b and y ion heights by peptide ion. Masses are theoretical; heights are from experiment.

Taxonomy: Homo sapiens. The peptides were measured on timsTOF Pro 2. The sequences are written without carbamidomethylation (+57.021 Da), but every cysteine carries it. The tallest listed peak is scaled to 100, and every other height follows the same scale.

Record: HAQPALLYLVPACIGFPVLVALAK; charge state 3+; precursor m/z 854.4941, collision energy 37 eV
728.423, 100 <y14++>;
731.420, 67 <b7>;
644.378, 54 <y12++>;
504.287, 49 <b9++>;
366.214, 48 <b7++>;
405.776, 46 <y8++>;
447.745, 42 <b8++>;
1106.636, 39 <b10>;
777.957, 39 <y15++>;
713.492, 36 <y7>;
679.897, 36 <y13++>;
614.424, 35 <y6>;
1014.635, 32 <y10>;
402.271, 31 <y4>;
618.336, 30 <b6>;
810.545, 25 <y8>;
894.483, 24 <b8>;
1127.719, 23 <y11>;
957.613, 22 <y9>;
501.340, 19 <y5>;
1007.567, 18 <b9>;
1455.839, 15 <y14>

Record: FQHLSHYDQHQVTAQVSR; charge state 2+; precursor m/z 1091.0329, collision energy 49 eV
413.193, 100 <b3>;
661.363, 90 <y6>;
1268.634, 79 <y11>;
1568.756, 73 <y13>;
560.315, 68 <y5>;
750.368, 61 <b6>;
913.432, 20 <b7>;
1028.458, 19 <b8>

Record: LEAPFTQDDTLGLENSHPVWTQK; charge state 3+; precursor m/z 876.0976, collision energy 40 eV
1157.061, 100 <y20++>;
243.134, 89 <b2>;
491.759, 85 <y8++>;
448.243, 84 <y7++>;
1035.000, 78 <y18++>;
698.354, 75 <y12++>;
920.447, 65 <y16++>;
562.298, 57 <y4>;
758.420, 57 <y6>;
862.934, 53 <y15++>;
669.844, 50 <y11++>;
1257.101, 49 <y22++>;
548.780, 48 <y9++>;
1032.997, 44 <b19++>;
1176.561, 43 <b21++>;
805.420, 43 <y14++>;
613.302, 43 <y10++>;
1108.535, 43 <y19++>;
895.478, 40 <y7>;
1192.579, 39 <y21++>;
984.477, 36 <y17++>;
1225.596, 36 <y10>;
659.340, 36 <b6>;
558.292, 35 <b5>;
376.219, 32 <y3>;
314.171, 31 <b3>;
1096.553, 26 <y9>;
1338.680, 18 <y11>;
982.510, 11 <y8>

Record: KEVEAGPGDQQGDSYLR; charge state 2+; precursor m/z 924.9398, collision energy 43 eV
258.145, 100 <b2>;
538.298, 59 <y4>;
710.347, 59 <y6>;
1081.491, 52 <y9>;
1011.474, 45 <b10>;
557.293, 45 <b5>;
1235.565, 40 <y11>;
614.314, 36 <b6>;
966.464, 33 <y8>;
838.405, 17 <y7>;
1363.624, 14 <y13>

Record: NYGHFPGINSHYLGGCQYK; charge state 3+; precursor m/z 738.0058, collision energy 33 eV
797.378, 100 <y14++>;
694.313, 58 <b12++>;
967.952, 57 <y17++>;
712.308, 48 <y6>;
438.235, 45 <y3>;
663.798, 44 <y11++>;
1087.496, 44 <b10>;
472.194, 39 <b4>;
750.855, 39 <b13++>;
886.421, 37 <b8>;
773.337, 33 <b7>;
825.392, 31 <y7>;
619.262, 27 <b5>;
612.781, 26 <b11++>;
870.912, 24 <y15++>;
988.456, 18 <y8>

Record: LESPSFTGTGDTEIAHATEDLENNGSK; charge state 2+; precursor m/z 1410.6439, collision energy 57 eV
1314.592, 100 <y12>;
1177.533, 65 <y11>;
762.367, 54 <b7>;
761.379, 51 <y7>;
1106.496, 44 <y10>;
648.295, 8 <y6>

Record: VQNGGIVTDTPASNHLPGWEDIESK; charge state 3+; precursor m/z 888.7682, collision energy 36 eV
998.966, 100 <y18++>;
890.929, 91 <y16++>;
1037.503, 86 <b20++>;
1133.553, 84 <y21++>;
456.220, 77 <b5>;
1219.085, 71 <y23++>;
1162.064, 70 <y22++>;
1082.548, 66 <b11>;
569.304, 60 <b6>;
985.495, 60 <b10>;
399.199, 53 <b4>;
668.373, 52 <b7>;
476.271, 46 <y4>;
1048.500, 45 <y19++>;
840.405, 44 <y15++>;
1060.495, 43 <y9>;
802.905, 37 <b16++>;
1105.042, 26 <y20++>;
948.442, 21 <y17++>;
884.447, 16 <b9>

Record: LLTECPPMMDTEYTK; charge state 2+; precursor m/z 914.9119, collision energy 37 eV
1212.527, 100 <y10>;
617.296, 76 <b5>;
811.402, 46 <b7>;
457.266, 43 <b4>;
328.223, 41 <b3>;
756.341, 40 <y6>;
1581.663, 32 <b13>;
227.175, 30 <b2>;
714.349, 29 <b6>;
1073.483, 29 <b9>;
411.224, 26 <y3>;
1188.510, 25 <b10>;
1115.475, 20 <y9>;
1372.558, 19 <y11>;
1602.648, 18 <y13>;
887.382, 15 <y7>;
641.314, 14 <y5>;
1501.601, 10 <y12>

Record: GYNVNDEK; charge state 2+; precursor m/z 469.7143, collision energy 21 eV
604.294, 100 <y5>;
718.337, 95 <y6>;
505.225, 78 <y4>;
221.092, 63 <b2>;
548.246, 59 <b5>;
391.182, 37 <y3>;
335.135, 35 <b3>;
276.155, 32 <y2>;
434.203, 25 <b4>

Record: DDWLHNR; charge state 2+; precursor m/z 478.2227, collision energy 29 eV
426.221, 100 <y3>;
539.305, 64 <y4>;
725.384, 36 <y5>;
530.225, 32 <b4>;
289.162, 24 <y2>;
417.140, 23 <b3>;
231.061, 22 <b2>;
840.411, 18 <y6>;
781.326, 12 <b6>

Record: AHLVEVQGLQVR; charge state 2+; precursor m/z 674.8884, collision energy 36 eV
572.352, 100 <y5>;
550.298, 95 <b5>;
928.521, 54 <y8>;
700.410, 50 <y6>;
421.256, 33 <b4>;
777.425, 28 <b7>;
274.187, 27 <y2>;
1027.589, 25 <y9>;
799.478, 21 <y7>;
1140.674, 15 <y10>

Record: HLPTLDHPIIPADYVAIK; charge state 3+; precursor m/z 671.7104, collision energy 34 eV
881.991, 100 <y16++>;
876.483, 91 <y8>;
677.362, 46 <b6>;
251.150, 45 <b2>;
814.421, 32 <b7>;
593.366, 31 <y5>;
710.883, 28 <b13++>;
512.782, 28 <b9++>;
407.714, 26 <b7++>;
989.567, 26 <y9>;
456.240, 22 <b8++>;
438.745, 21 <y8++>;
569.324, 20 <b10++>;
792.414, 19 <b14++>;
668.885, 18 <y12++>;
600.355, 17 <y11++>;
1199.703, 17 <y11>;
938.533, 15 <y17++>;
877.467, 13 <b16++>;
841.949, 12 <b15++>;
331.234, 12 <y3>;
779.430, 11 <y7>;
708.393, 10 <y6>;
833.464, 9 <y15++>;
430.302, 9 <y4>;
1451.789, 7 <y13>;
782.940, 6 <y14++>;
617.851, 6 <b11++>;
348.203, 6 <b3>;
260.197, 6 <y2>;
339.184, 6 <b6++>;
1137.641, 5 <b10>;
495.287, 5 <y9++>;
562.335, 5 <b5>;
934.009, 5 <b17++>;
653.369, 4 <b12++>;
1102.651, 4 <y10>;
1583.822, 4 <b14>;
1420.758, 3 <b13>;
726.398, 3 <y13++>;
1564.873, 3 <y14>;
1024.557, 3 <b9>;
1336.762, 2 <y12>;
911.473, 2 <b8>;
1305.731, 2 <b12>;
449.251, 1 <b4>